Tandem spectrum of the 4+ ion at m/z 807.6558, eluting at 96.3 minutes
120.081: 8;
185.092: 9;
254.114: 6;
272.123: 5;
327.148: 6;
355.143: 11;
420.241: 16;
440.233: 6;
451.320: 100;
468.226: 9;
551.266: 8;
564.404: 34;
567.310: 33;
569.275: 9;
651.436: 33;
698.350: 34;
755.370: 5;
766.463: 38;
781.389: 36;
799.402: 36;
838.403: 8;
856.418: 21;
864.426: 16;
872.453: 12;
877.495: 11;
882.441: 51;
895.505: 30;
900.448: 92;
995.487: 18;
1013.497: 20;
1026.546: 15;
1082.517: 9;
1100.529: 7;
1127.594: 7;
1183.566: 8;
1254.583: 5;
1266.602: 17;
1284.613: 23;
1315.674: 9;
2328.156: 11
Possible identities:
1. [TMTpro]-DFMTTPPC[Carbamidomethyl]ITTETISTTMEN[Deamidated]SLK[TMTpro]	0.99
PTMs: a TMTpro tag on the N-terminus, carbamidomethylation on C8, deamidation on N20 and a TMTpro tag on K23
Formula: C126[13C]14H229N27[15N]4O48S3
Error: -0.1 ppm
Intensity explained: 77%
Bonds covered: 14 of 22
Precursor neutral mass: 3226.594 Da
Order not shown by the fragments: P6-C8, I9-I14, S15-T16
Labelled peaks:
m/z 451.320: y1+
m/z 900.448: b5+
m/z 882.441: b5-H2O+
m/z 766.463: y4+
m/z 781.389: b4-H2O+
m/z 799.402: b4+
m/z 564.404: y2+
m/z 698.350: b3+
m/z 651.436: y3+
m/z 567.310: b2+
m/z 895.505: y5+
m/z 420.241: b1+
m/z 1026.546: y6+
m/z 872.453: a5+
m/z 877.495: y5-H2O+
m/z 355.143: internal PPC[Carbamidomethyl]
m/z 2328.156: y18+
m/z 569.275: internal PPC[Carbamidomethyl]IT
m/z 1315.674: y9+
m/z 468.226: internal PPC[Carbamidomethyl]I
m/z 120.081: immonium F
m/z 1127.594: y7+
m/z 1254.583: b8+

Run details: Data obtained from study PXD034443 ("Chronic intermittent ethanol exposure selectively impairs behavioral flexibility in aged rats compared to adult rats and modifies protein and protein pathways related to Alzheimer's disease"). Species of origin: Rattus norvegicus. Sample details: material: hippocampus; time: aged (70 weeks old at start); tmt mix: ethanol gavage and water gavage rats; fraction: 24. Proteins were proteolysed with trypsin. Acquisition was done on Q Exactive HF.